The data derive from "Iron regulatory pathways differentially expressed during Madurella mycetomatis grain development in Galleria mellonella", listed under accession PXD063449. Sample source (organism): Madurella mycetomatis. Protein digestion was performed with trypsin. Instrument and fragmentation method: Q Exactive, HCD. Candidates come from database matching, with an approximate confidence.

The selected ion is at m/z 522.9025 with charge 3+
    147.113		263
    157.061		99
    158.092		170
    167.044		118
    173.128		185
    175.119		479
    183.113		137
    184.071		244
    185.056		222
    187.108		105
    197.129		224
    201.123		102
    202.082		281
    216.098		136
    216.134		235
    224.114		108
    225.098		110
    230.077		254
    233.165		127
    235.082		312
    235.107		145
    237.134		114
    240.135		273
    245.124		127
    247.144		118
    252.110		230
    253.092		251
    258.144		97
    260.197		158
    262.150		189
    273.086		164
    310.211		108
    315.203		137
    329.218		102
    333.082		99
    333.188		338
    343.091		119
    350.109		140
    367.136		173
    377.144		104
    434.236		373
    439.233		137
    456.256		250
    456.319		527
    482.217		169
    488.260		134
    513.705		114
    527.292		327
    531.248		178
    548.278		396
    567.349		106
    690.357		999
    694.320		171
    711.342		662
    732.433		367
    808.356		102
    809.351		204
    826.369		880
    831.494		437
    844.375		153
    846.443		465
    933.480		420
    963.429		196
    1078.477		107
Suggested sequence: NDFLNHDYNTASR
Conf.: 99%
Formula: C66H95N21O24
Error: -0.1 ppm
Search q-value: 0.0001
Protein's organism: Madurella mycetomatis
Neutral mass: 1565.686 Da
Ion assignments: 826.369 (y7+), 711.342 (y6+), 175.119 (y1+), 548.278 (y5+), 434.236 (y4+), 333.188 (y3+), 202.082 (a2+), 230.077 (b2+), 963.429 (y8+), 262.150 (y2+), 531.248 (y5-NH3+), 367.136 (internal NHD), 694.320 (y6-NH3+), 158.092 (y1-NH3+), 482.217 (y8++), 245.124 (y2-NH3+), 377.144 (b3+), 808.356 (y7-H2O+)